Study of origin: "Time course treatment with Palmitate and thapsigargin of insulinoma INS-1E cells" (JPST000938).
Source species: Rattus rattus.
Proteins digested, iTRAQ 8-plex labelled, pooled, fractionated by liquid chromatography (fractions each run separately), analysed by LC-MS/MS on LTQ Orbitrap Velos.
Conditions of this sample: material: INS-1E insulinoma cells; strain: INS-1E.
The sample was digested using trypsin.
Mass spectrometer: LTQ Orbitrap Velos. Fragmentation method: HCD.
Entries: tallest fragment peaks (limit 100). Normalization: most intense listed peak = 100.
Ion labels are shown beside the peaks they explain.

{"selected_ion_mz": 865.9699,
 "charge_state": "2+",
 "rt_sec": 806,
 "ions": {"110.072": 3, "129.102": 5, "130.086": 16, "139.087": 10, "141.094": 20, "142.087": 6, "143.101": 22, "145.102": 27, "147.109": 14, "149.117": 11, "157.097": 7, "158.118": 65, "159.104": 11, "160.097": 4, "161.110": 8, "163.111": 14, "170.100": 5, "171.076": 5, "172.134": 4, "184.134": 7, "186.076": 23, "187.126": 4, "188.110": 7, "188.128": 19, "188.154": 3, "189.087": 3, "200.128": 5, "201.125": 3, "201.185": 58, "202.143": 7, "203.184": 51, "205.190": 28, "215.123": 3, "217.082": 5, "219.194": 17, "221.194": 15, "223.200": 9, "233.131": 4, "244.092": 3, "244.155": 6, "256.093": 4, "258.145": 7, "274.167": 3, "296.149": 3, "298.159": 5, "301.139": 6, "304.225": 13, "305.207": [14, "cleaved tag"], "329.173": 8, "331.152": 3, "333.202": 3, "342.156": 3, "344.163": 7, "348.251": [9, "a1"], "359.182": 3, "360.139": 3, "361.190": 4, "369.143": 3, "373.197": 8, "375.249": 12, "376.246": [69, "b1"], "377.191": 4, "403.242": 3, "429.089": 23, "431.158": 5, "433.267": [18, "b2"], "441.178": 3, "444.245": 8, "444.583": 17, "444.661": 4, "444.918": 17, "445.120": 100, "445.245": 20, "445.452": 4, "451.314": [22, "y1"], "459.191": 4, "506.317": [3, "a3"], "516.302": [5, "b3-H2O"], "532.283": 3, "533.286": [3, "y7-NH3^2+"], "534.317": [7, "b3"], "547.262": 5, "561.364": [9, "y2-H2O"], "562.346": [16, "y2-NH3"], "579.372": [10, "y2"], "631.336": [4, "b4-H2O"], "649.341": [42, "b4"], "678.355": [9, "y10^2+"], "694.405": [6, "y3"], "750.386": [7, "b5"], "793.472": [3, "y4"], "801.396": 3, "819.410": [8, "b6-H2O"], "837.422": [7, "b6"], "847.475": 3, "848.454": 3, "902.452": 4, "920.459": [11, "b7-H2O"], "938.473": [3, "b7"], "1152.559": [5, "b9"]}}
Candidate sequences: {"[+304.2054]-AGTDTSTVDQK[+304.2054]": "99%"}
Formula: C58[13C]14H123N19[15N]2O27 | Calculated monoisotopic mass: 1729.9308 Da | Source protein: HAUS augmin-like complex, subunit 7 (Haus7, A0A0G2JYQ1) | Residues: 283-293 | Residues whose order the peaks leave open: none